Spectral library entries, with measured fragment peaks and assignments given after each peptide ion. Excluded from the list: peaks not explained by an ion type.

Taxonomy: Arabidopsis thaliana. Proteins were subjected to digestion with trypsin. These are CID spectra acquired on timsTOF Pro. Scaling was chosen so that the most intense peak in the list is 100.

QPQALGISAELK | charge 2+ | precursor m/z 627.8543
209.092 6 b2-NH3+
243.176 4 y2-NH3+
260.202 15 y2+
337.154 70 b3-NH3+
370.216 4 int. QALG
408.195 29 b4-NH3+
460.275 8 y4+
547.317 43 y5+
563.844 5 y11++
577.315 5 b6-H2O+
578.309 7 b6-NH3+
660.405 8 y6+
690.398 18 b7-H2O+
708.411 6 b7+
717.423 100 y7+
777.448 11 b8-H2O+
830.514 27 y8+
848.482 8 b9-H2O+
901.553 15 y9+
977.518 14 b10-H2O+
1012.600 8 y10-NH3+
1029.611 15 y10+
P(correct): 0.99

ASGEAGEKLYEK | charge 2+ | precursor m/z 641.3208
258.147 4 y2-H2O+
439.226 9 y3+
469.260 4 y8++
552.310 9 y4+
562.296 13 y10++
596.804 8 y11-H2O++
605.805 14 y11++
632.325 7 precursor-H2O++
680.403 5 y5+
792.438 4 y6-NH3+
866.474 16 y7+
937.494 6 y8+
1006.495 7 b10+
1123.592 9 y10+
1210.611 38 y11+
1281.644 100 precursor+
P(correct): 0.99

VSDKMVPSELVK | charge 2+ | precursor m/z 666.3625
488.306 4 y4+
507.289 4 y9-NH3++
526.291 12 int. PSELV
573.324 7 y10++
657.379 4 precursor-H2O++
660.346 19 b6+
672.401 14 y6+
771.466 12 y7+
902.513 17 y8+
973.471 3 b9+
1030.620 25 y9+
1232.673 17 y11+
1331.746 100 precursor+
P(correct): 0.99